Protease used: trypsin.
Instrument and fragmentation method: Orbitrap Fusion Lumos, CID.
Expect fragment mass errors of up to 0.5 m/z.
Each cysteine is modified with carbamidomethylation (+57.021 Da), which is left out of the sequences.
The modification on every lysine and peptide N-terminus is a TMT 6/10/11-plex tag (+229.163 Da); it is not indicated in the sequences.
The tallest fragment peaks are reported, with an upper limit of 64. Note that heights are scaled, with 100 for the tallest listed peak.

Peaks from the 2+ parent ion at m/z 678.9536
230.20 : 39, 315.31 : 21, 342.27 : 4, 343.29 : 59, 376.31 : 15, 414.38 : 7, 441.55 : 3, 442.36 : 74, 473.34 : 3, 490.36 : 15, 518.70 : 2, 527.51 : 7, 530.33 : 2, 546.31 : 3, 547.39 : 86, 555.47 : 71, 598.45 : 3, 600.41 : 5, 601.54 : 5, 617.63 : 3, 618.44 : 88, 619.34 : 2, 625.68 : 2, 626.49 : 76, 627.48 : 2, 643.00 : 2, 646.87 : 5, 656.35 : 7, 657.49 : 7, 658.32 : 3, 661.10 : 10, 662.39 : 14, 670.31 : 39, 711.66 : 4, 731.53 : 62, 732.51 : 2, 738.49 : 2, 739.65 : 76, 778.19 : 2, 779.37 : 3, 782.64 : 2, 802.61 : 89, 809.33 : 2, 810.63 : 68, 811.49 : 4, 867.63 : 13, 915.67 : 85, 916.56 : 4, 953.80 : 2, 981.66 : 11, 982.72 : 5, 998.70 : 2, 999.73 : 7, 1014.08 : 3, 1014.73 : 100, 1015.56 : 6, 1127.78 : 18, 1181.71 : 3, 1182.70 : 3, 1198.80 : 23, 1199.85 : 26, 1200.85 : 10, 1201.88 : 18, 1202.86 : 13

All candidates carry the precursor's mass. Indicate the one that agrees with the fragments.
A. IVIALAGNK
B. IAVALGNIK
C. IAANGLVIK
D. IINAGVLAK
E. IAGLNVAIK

Chosen: A (IVIALAGNK).

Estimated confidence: 0.99
Marked peaks: [(376.31, "y1 +K"), (490.36, "y2 +N"), (547.39, "y3 +G"), (618.44, "y4 +A"), (731.53, "y5 +L"), (802.61, "y6 +A"), (915.67, "y7 +I"), (1014.73, "y8 +V"), (343.29, "b1 +I"), (442.36, "b2 +V"), (555.47, "b3 +I"), (626.49, "b4 +A"), (739.65, "b5 +L"), (810.63, "b6 +A"), (867.63, "b7 +G"), (981.66, "b8 +N"), (473.34, "y2-NH3"), (530.33, "y3-NH3"), (600.41, "y4-H2O"), (315.31, "a1"), (414.38, "a2"), (527.51, "a3"), (711.66, "a5"), (782.64, "a6"), (670.31, "precursor-H2O++"), (619.34, "y4 iso1"), (627.48, "b4 iso1"), (732.51, "y5 iso1"), (811.49, "b6 iso1"), (916.56, "y7 iso1"), (982.72, "b8 iso1"), (1015.56, "y8 iso1")]